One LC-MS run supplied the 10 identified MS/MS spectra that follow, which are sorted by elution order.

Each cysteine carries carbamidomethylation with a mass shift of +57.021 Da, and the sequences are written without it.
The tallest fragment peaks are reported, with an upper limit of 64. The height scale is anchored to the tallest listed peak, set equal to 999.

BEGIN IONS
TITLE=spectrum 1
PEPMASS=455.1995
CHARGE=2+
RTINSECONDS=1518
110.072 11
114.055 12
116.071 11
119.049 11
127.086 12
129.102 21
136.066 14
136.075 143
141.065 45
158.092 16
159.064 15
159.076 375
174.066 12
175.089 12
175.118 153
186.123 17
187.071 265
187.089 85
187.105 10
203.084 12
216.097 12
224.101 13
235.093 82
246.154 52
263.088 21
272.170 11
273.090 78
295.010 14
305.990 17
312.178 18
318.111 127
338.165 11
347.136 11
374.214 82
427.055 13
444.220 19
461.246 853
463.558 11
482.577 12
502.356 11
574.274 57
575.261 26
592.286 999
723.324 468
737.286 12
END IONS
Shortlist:
* DAMMSQAR, secure, 99%
Elemental formula: C34H60N12O13S2
Theoretical neutral mass: 908.3844 Da
Precursor error: +0.0 ppm
Matched intensity: 85%
From protein: Protein O-mannose kinase (POMK, Q9H5K3)
Location: 340-347
Fragment annotation: {"175.12": "y1", "246.15": "y2", "374.21": "y3", "461.25": "y4", "592.29": "y5", "723.32": "y6", "187.07": "b2", "318.11": "b3", "158.09": "y1-17", "444.22": "y4-17", "574.27": "y5-18", "575.26": "y5-17", "159.08": "a2", "175.09": "internal AM-28", "203.08": "internal AM", "216.10": "internal SQ", "235.09": "internal MM-28", "263.09": "internal MM", "347.14": "internal MSQ"}

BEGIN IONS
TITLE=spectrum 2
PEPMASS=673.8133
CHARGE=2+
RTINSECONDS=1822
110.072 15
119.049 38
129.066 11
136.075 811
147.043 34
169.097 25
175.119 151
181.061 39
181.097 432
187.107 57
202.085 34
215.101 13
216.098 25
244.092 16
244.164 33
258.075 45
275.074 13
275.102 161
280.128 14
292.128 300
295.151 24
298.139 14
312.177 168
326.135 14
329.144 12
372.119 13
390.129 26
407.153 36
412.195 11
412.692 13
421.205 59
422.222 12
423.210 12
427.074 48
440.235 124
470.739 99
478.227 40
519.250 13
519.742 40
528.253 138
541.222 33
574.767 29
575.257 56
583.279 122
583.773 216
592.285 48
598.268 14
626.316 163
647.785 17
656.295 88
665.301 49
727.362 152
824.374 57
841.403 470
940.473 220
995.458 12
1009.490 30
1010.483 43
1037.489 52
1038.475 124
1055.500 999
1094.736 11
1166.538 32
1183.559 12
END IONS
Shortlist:
* YQN(deam)VNTWQHR, secure, 99%
Elemental formula: C59H83N19O18
Theoretical neutral mass: 1345.6163 Da
Precursor error: -3.2 ppm
Matched intensity: 81%
From protein: Protein O-mannose kinase (POMK, Q9H5K3)
Location: 169-178
Fragment annotation: {"175.12": "y1", "312.18": "y2", "440.24": "y3", "626.32": "y4", "727.36": "y5", "841.40": "y6", "421.21": "y6^2", "940.47": "y7", "470.74": "y7^2", "1055.50": "y8", "528.25": "y8^2", "1183.56": "y9", "592.29": "y9^2", "292.13": "b2", "407.15": "b3", "295.15": "y2-17", "422.22": "y3-18", "423.21": "y3-17", "824.37": "y6-17", "412.69": "y6-17^2", "1037.49": "y8-18", "1038.48": "y8-17", "519.25": "y8-18^2", "519.74": "y8-17^2", "1166.54": "y9-17", "583.28": "y9-18^2", "583.77": "y9-17^2", "275.10": "b2-17", "390.13": "b3-17", "665.30": "prec-17^2", "187.11": "internal N(deam)V-28", "215.10": "internal N(deam)V", "216.10": "internal NT", "244.09": "internal QN(deam)", "329.14": "internal N(deam)VN", "110.07": "imm H", "136.08": "imm Y"}

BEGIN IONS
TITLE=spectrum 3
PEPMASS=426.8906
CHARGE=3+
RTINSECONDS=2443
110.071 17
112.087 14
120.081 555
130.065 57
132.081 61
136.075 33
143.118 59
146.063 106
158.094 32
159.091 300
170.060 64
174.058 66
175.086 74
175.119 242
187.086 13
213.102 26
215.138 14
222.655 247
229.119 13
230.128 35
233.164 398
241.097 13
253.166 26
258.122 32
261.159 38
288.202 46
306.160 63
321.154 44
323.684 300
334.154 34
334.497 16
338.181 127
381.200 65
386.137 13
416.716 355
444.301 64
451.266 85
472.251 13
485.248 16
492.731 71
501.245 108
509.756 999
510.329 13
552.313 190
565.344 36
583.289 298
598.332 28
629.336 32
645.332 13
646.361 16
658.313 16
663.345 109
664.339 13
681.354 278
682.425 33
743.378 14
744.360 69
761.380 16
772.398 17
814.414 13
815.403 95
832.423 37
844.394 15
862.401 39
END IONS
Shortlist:
* LFWADSDLRR, secure, 99%
Elemental formula: C58H87N17O16
Theoretical neutral mass: 1277.6517 Da
Precursor error: -1.3 ppm
Matched intensity: 71%
From protein: Low-density lipoprotein receptor-related protein 6 (LRP6, O75581)
Location: 1116-1125
Fragment annotation: {"175.12": "y1", "444.30": "y3", "222.66": "y3^2", "646.36": "y5", "323.68": "y5^2", "761.38": "y6", "381.20": "y6^2", "832.42": "y7", "416.72": "y7^2", "509.76": "y8^2", "583.29": "y9^2", "261.16": "b2", "158.09": "y1-17", "629.34": "y5-17", "743.38": "y6-18", "744.36": "y6-17", "814.41": "y7-18", "815.40": "y7-17", "501.25": "y8-17^2", "233.16": "a2", "229.12": "internal DL", "230.13": "internal WA-28", "258.12": "internal WA", "306.16": "internal FW-28", "334.15": "internal FW", "472.25": "internal SDLR", "112.09": "imm R-17", "120.08": "imm F", "159.09": "imm W"}

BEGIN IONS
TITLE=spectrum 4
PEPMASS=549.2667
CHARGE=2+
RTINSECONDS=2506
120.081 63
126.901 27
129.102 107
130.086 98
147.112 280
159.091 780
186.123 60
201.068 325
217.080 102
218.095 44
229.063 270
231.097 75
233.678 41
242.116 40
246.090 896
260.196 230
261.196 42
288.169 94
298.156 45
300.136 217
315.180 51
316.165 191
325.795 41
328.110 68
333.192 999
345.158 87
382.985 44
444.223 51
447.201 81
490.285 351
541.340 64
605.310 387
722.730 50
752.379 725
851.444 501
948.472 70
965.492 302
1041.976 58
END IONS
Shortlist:
* MNVFDTELK selected as M+1, probable, 90%
Elemental formula: C48H77N11O16S
Theoretical neutral mass: 1095.5270 Da
Matched intensity: 58%
From protein: Sarcoplasmic/endoplasmic reticulum calcium ATPase 2 (ATP2A2, P16615)
Location: 452-460
Fragment annotation: {"147.11": "y1", "260.20": "y2", "490.29": "y4", "605.31": "y5", "752.38": "y6", "851.44": "y7", "965.49": "y8", "246.09": "b2", "345.16": "b3", "129.10": "y1-18", "130.09": "y1-17", "948.47": "y8-17", "229.06": "b2-17", "218.10": "a2", "217.08": "internal DT", "231.10": "internal TE", "120.08": "imm F"}

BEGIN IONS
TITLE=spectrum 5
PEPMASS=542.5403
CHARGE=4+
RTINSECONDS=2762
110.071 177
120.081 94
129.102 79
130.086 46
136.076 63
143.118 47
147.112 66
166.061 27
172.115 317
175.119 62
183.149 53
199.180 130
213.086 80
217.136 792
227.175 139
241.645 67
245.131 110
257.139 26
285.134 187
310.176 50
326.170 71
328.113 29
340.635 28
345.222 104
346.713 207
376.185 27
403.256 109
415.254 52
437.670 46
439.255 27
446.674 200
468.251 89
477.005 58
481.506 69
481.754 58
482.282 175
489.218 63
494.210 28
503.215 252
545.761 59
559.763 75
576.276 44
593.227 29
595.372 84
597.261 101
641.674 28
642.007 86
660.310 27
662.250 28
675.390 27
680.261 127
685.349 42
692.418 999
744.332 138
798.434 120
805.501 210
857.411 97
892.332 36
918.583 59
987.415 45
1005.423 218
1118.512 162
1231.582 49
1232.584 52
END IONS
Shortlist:
* MIPDDQHSPDLILPLHGLR, secure, 99%
Elemental formula: C96H155N27O28S
Theoretical neutral mass: 2166.1256 Da
Precursor error: +3.0 ppm
Matched intensity: 54%
From protein: Low-density lipoprotein receptor-related protein 5 (LRP5, O75197)
Location: 959-977
Fragment annotation: {"175.12": "y1", "345.22": "y3", "482.28": "y4", "241.65": "y4^2", "692.42": "y6", "346.71": "y6^2", "805.50": "y7", "403.26": "y7^2", "918.58": "y8", "415.25": "y11^3", "641.67": "y17^3", "481.51": "y17^4", "245.13": "b2", "675.39": "y6-17", "217.14": "a2", "199.18": "internal LI-28", "213.09": "internal PD", "227.18": "internal LI", "326.17": "internal IPD", "328.11": "internal PDD", "439.26": "internal PDLI", "593.23": "internal PDDQH", "680.26": "internal PDDQHS", "110.07": "imm H", "481.75": "y17^4+i"}

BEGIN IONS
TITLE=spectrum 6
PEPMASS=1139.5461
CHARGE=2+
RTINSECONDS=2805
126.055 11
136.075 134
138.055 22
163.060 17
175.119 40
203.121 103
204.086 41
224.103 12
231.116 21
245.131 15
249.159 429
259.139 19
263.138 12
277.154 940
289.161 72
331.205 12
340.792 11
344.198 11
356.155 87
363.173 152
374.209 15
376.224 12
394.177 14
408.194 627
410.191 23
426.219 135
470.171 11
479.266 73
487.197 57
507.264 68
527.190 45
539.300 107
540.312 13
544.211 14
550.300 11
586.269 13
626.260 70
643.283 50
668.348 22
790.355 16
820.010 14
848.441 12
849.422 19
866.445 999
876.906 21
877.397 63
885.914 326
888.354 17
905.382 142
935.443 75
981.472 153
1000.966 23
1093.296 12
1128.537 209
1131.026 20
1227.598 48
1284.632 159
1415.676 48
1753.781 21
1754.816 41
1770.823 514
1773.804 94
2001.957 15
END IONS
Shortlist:
* YIMVPSGNMGVFDPTEIHNR selected as M+1, probable, 90%
Elemental formula: C100H153N27O30S2
Theoretical neutral mass: 2276.0718 Da
Matched intensity: 85%
From protein: Protein cornichon homolog 4 (CNIH4, Q9P003)
Location: 85-104
Fragment annotation: {"175.12": "y1", "289.16": "y2", "426.22": "y3", "539.30": "y4", "668.35": "y5", "866.45": "y7", "981.47": "y8", "1128.54": "y9", "1227.60": "y10", "1284.63": "y11", "1415.68": "y12", "1770.82": "y16", "885.91": "y16^2", "935.44": "y17^2", "1000.97": "y18^2", "277.15": "b2", "408.19": "b3", "507.26": "b4", "848.44": "y7-18", "849.42": "y7-17", "1753.78": "y16-17", "876.91": "y16-18^2", "877.40": "y16-17^2", "249.16": "a2", "479.27": "a4", "203.12": "internal MV-28", "231.12": "internal MV", "245.13": "internal IM", "344.20": "internal IMV", "356.16": "internal PSGN", "487.20": "internal PSGNM", "136.08": "imm Y"}

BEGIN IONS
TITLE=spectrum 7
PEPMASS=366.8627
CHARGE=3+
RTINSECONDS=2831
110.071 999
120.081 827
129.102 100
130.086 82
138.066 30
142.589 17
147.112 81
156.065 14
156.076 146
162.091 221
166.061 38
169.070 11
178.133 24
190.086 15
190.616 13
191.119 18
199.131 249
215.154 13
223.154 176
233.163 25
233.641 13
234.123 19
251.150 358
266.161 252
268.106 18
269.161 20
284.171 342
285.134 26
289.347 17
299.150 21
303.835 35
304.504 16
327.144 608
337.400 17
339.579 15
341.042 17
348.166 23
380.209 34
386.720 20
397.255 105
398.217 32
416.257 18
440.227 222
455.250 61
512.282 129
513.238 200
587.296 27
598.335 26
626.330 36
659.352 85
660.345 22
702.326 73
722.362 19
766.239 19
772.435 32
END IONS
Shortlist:
* (ac)-FHLFDIHK, secure, 99%
Elemental formula: C54H75N13O12
Theoretical neutral mass: 1097.5658 Da
Precursor error: +0.4 ppm
Matched intensity: 85%
From protein: Protein O-mannose kinase (POMK, Q9H5K3)
Location: 304-311
Fragment annotation: {"147.11": "y1", "284.17": "y2", "142.59": "y2^2", "397.26": "y3", "199.13": "y3^2", "512.28": "y4", "659.35": "y5", "772.44": "y6", "386.72": "y6^2", "455.25": "y7^2", "303.84": "y7^3", "190.09": "b1", "327.14": "b2", "440.23": "b3", "587.30": "b4", "702.33": "b5", "129.10": "y1-18", "130.09": "y1-17", "266.16": "y2-18", "190.62": "y3-17^2", "162.09": "a1", "299.15": "a2", "223.15": "internal HL-28", "251.15": "internal HL", "398.22": "internal HLF", "110.07": "imm H", "120.08": "imm F"}

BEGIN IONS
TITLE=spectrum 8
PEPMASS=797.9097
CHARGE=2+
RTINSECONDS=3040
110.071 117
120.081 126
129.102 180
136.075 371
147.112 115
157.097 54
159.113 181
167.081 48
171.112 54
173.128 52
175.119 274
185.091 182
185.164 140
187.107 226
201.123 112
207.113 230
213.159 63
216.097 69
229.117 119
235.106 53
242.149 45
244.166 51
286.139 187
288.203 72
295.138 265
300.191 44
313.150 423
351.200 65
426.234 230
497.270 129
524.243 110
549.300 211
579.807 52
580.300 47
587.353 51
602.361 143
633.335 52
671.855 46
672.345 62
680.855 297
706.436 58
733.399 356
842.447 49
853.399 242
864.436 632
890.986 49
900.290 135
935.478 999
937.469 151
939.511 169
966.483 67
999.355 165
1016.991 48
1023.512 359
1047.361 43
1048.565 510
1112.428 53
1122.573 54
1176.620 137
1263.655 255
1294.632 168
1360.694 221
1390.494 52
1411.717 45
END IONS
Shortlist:
* AYPSQLAMMNSILR, secure, 99%
Elemental formula: C69H115N19O20S2
Theoretical neutral mass: 1593.8007 Da
Precursor error: +2.6 ppm
Matched intensity: 61%
From protein: Fanconi anemia group J protein (BRIP1, Q9BX63)
Location: 21-34
Fragment annotation: {"175.12": "y1", "288.20": "y2", "602.36": "y5", "733.40": "y6", "864.44": "y7", "935.48": "y8", "1048.57": "y9", "1176.62": "y10", "1263.66": "y11", "1360.69": "y12", "680.86": "y12^2", "235.11": "b2", "579.81": "y10-18^2", "580.30": "y10-17^2", "671.86": "y12-18^2", "672.35": "y12-17^2", "207.11": "a2", "157.10": "internal PS-28", "167.08": "internal PS-18", "173.13": "internal SI-28", "185.09": "internal PS", "201.12": "internal SI", "216.10": "internal SQ", "242.15": "internal QL", "295.14": "internal PSQ-18", "313.15": "internal PSQ", "426.23": "internal PSQL", "497.27": "internal PSQLA", "136.08": "imm Y"}

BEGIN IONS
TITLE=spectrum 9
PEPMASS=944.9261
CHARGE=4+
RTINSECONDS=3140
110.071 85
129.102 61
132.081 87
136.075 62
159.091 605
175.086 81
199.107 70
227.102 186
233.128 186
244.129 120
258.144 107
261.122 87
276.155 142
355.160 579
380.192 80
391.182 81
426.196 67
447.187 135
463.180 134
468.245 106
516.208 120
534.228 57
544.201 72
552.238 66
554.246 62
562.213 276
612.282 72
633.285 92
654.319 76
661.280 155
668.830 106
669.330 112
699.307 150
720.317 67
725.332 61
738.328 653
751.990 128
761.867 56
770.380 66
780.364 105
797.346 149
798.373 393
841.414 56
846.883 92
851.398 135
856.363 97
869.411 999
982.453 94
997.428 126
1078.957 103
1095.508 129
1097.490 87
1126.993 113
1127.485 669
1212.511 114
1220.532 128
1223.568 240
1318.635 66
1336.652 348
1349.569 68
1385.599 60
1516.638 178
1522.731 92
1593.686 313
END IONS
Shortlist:
* ELHGDFVAPEQLWPYGEDVPFHDDLMPSYDEK selected as M+1, probable, 90%
Elemental formula: C173H239N39O55S
Theoretical neutral mass: 3774.6824 Da
Matched intensity: 90%
From protein: Protein O-mannose kinase (POMK, Q9H5K3)
Location: 248-279
Fragment annotation: {"276.16": "y2", "391.18": "y3", "554.25": "y4", "738.33": "y6", "982.45": "y8", "1097.49": "y9", "1212.51": "y10", "1349.57": "y11", "1593.69": "y13", "797.35": "y13^2", "846.88": "y14^2", "997.43": "y17^2", "1078.96": "y18^2", "1127.49": "y19^2", "751.99": "y19^3", "1220.53": "y20^2", "380.19": "b3", "552.24": "b5", "699.31": "b6", "798.37": "b7", "869.41": "b8", "1095.51": "b10", "1223.57": "b11", "612.28": "b11^2", "1336.65": "b12", "668.83": "b12^2", "1522.73": "b13", "761.87": "b13^2", "129.10": "y1-18", "258.14": "y2-18", "720.32": "y6-18", "534.23": "b5-18", "780.36": "b7-18", "851.40": "b8-18", "1318.64": "b12-18", "770.38": "a7", "841.41": "a8", "199.11": "internal PE-28", "227.10": "internal PE", "233.13": "internal PY-28", "261.12": "internal PY", "355.16": "internal PEQ", "426.20": "internal APEQ", "447.19": "internal PYGE", "463.18": "internal PSYD", "468.25": "internal PEQL", "562.21": "internal PYGED", "654.32": "internal PEQLW", "661.28": "internal PYGEDV", "110.07": "imm H", "136.08": "imm Y", "159.09": "imm W", "669.33": "b12^2+i"}

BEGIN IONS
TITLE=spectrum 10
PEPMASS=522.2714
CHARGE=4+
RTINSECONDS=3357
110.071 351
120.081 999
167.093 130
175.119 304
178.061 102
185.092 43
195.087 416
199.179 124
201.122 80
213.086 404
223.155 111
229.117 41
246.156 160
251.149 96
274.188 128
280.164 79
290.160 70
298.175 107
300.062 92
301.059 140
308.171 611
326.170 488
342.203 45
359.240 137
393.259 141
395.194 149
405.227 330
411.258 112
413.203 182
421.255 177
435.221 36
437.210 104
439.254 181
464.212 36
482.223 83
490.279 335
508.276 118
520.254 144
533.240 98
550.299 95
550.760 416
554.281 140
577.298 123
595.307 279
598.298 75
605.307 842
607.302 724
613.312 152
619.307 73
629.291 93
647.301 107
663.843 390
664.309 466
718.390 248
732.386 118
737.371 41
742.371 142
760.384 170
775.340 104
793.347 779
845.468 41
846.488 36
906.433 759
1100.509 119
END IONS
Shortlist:
* IPDISSFLLGHIEGSDMVR, secure, 98%
Elemental formula: C92H148N24O29S
Theoretical neutral mass: 2085.0565 Da
Precursor error: +0.0 ppm
Matched intensity: 75%
From protein: Protein O-mannose kinase (POMK, Q9H5K3)
Location: 285-303
Fragment annotation: {"175.12": "y1", "274.19": "y2", "405.23": "y3", "520.25": "y4", "664.31": "y6", "793.35": "y7", "906.43": "y8", "1100.51": "y10", "550.76": "y10^2", "607.30": "y11^2", "663.84": "y12^2", "737.37": "y13^2", "326.17": "b3", "439.25": "b4", "613.31": "b6", "760.38": "b7", "775.34": "y7-18", "598.30": "y11-18^2", "508.28": "b5-18", "595.31": "b6-18", "742.37": "b7-18", "298.18": "a3", "411.26": "a4", "732.39": "a7", "167.09": "internal GH-28", "185.09": "internal PD-28", "195.09": "internal GH", "201.12": "internal IS", "213.09": "internal PD", "223.16": "internal HI-28", "229.12": "internal DI", "251.15": "internal HI", "308.17": "internal LGH", "413.20": "internal PDIS", "421.26": "internal LLGH", "435.22": "internal ISSF", "437.21": "internal GHIE", "647.30": "internal PDISSF", "110.07": "imm H", "120.08": "imm F"}

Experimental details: The analysed material came from Homo sapiens. The peptides come from proteins digested with trypsin. The spectra were recorded with HCD fragmentation.